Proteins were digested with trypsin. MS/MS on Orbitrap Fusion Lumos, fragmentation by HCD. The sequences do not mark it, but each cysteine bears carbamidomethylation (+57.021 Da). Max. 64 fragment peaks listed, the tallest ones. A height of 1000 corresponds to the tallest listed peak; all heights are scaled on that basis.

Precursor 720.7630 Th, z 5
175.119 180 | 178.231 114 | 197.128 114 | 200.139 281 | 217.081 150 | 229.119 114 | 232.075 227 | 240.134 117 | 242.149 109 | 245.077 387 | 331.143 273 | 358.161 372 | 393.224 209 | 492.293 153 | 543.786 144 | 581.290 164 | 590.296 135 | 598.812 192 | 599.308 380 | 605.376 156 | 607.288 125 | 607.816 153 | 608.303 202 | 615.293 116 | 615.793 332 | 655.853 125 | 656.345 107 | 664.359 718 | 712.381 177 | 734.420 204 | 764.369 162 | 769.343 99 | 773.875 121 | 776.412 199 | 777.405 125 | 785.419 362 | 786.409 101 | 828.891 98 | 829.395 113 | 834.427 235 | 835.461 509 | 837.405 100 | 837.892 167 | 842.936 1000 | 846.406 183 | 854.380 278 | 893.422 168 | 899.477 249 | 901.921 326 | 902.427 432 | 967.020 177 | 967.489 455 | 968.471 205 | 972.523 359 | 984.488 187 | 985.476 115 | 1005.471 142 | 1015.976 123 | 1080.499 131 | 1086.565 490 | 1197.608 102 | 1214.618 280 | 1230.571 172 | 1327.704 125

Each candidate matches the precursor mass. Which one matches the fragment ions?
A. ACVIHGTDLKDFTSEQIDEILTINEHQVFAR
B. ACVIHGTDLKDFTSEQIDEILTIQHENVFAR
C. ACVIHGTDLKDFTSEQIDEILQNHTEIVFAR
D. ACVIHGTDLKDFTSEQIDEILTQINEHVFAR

It is C, ACVIHGTDLKDFTSEQIDEILQNHTEIVFAR. Count of matched b and y ions: 18 for A, 18 for B, 24 for C and 18 for D.

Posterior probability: 99%
Ions assigned:
y_1	175.119
int(TD)	217.081
int(DL)	229.119
b_2	232.075
int(QI)	242.149
int(DE)	245.077
b_3	331.143
int(IDE)	358.161
y_3	393.224
y_4	492.293
y_9^2+	543.786
b_5	581.290
y_10-H2O^2+	598.812
y_10-NH3^2+	599.308
y_5	605.376
y_10^2+	607.816
y_11^2+	664.359
y_12-NH3^2+	712.381
y_6	734.420
b_14-H2O^2+	764.369
y_13-H2O^2+	776.412
y_13^2+	785.419
b_15-H2O^2+	828.891
b_15-H2O^2+ isotope	829.395
y_14-NH3^2+	834.427
y_7	835.461
b_15^2+	837.892
y_14^2+	842.936
b_8	854.380
y_15^2+	899.477
b_16^2+	901.921
b_16^2+ isotope	902.427
y_8	972.523
b_18^2+	1015.976
b_19^2+	1080.499
y_9	1086.565
y_10-NH3	1197.608
y_10	1214.618
y_11	1327.704